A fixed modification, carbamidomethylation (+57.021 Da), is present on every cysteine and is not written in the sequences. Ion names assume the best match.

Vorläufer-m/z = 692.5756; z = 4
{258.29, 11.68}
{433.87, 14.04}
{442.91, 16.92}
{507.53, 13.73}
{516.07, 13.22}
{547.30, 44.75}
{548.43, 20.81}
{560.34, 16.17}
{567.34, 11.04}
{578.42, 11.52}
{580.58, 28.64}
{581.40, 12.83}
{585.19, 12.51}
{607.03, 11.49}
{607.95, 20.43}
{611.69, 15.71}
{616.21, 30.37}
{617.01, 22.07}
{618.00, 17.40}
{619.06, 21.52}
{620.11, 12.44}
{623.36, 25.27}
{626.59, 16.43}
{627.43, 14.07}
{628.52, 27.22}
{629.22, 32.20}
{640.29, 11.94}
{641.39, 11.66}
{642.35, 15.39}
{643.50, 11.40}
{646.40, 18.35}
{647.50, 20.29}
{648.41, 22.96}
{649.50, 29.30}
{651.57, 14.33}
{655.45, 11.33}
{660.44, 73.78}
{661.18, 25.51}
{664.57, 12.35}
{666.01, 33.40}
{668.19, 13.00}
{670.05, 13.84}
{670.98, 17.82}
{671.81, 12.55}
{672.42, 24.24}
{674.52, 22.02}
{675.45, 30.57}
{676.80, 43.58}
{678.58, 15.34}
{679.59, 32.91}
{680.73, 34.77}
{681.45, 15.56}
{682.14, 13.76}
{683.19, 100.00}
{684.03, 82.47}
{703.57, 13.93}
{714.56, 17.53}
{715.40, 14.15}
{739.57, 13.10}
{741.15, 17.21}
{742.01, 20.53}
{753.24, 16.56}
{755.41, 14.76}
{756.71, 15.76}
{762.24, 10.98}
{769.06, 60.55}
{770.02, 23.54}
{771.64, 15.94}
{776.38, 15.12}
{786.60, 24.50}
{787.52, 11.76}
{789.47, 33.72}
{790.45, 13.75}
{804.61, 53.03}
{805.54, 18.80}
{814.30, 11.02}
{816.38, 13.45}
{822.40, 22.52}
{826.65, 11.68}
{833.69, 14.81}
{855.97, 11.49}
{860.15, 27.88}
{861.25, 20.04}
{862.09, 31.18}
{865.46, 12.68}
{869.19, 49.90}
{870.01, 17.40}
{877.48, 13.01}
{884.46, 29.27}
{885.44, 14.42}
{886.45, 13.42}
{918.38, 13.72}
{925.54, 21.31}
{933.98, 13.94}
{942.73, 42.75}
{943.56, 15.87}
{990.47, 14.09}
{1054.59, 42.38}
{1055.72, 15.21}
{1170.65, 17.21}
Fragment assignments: 547.30 (y4), 660.44 (y5), 789.47 (y6), 918.38 (y7), 769.06 (y12++), 804.61 (y13++), 869.19 (y14++), 942.73 (y15++), 755.41 (b6), 884.46 (b7), 442.91 (b7++), 616.21 (b10++), 762.24 (b12++), 925.54 (b15++), 1054.59 (b17++), 548.43 (y4 13C), 790.45 (y6 13C), 885.44 (b7 13C)
Sequence: IRELNEEM[Oxidation]EAYKAQQEELDEQR, near certain
Mods: oxidation on M8
Molecular formula: C114H183N33O45S
Mass error: -1.2 ppm
Matched intensity: 27%
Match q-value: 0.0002
Observed mass: 2766.273 Da

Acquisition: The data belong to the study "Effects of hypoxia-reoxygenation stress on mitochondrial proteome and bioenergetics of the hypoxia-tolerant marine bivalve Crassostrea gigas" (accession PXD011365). Organism(s): Magallana gigas. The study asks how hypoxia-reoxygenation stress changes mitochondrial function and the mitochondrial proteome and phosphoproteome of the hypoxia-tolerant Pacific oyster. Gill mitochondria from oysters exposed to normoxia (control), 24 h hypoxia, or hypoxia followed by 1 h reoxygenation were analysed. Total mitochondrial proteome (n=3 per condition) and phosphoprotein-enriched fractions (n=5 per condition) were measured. Conditions of this sample: material: gill mitochondria; extract: phosphoprotein-enriched mitochondrial proteins. Proteins were proteolysed with trypsin. MS2 resolution: low (0.5 m/z tolerance).